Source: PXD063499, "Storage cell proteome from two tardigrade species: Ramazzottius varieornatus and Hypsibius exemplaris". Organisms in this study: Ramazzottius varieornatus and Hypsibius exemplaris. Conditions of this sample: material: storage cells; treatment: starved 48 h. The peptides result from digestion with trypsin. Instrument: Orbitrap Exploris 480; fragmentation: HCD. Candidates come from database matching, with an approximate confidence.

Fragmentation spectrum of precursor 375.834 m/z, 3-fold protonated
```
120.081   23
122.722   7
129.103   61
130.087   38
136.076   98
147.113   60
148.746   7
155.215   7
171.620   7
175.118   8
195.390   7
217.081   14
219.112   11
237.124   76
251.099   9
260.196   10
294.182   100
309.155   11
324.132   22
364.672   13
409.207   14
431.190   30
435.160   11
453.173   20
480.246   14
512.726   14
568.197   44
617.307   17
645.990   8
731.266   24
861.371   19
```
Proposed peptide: TYDEHADFK [very high, 99%]
Formula: C50H68N12O18
Monoisotopic mass: 1124.4775 Da
Backbone bonds with an ion: 7 of 8
Protein match: Uncharacterized protein (BV898_14026, A0A1W0W954)
Residues: 104-112
Protein's organism: Hypsibius exemplaris
Neutral mass: 1124.480 Da
Ion assignments: y1+ +K at 147.113; y2+ +F at 294.182; y3+ +D at 409.207; y4+ +A at 480.246; y5+ +H at 617.307; y5++ at 309.155; y7+ +DE at 861.371; y7++ at 431.190; y8++ +Y at 512.726; y1-H2O+ at 129.103; y1-NH3+ at 130.087; y6-H2O++ at 364.672; a2+ at 237.124; HAD internal at 324.132; DEHA internal at 453.173; Imm-F at 120.081; Imm-Y at 136.076